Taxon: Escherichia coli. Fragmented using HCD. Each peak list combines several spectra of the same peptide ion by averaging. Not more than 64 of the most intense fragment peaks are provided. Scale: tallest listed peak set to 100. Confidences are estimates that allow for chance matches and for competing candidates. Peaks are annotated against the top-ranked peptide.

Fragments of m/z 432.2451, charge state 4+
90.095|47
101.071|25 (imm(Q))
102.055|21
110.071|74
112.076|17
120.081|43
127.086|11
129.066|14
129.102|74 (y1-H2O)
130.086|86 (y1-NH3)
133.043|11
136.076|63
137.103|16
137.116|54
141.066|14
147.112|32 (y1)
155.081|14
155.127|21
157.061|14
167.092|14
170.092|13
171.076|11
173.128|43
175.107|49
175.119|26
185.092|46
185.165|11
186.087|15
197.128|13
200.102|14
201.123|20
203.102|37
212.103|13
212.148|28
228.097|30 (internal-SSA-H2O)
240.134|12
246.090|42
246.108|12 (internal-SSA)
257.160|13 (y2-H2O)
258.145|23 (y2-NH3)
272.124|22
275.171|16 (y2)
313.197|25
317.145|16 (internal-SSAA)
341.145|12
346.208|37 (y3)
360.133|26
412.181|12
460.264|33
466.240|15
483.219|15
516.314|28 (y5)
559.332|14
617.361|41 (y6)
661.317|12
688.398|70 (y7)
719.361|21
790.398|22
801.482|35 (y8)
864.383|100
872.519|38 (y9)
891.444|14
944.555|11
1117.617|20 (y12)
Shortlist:
1. GGVGK[Label:13C(6)15N(2)]TTSSAAIATGLAQK [very strong, 99%]
Molecular formula: C66[13C]6H128N20[15N]2O26
Monoisotopic mass: 1724.9512 Da
Explained intensity: 33%
Cleavages seen: 9 of 18
Protein: Septum site-determining protein MinD (minD, P0AEZ3)
Protein positions: 12-30
Organism: Escherichia coli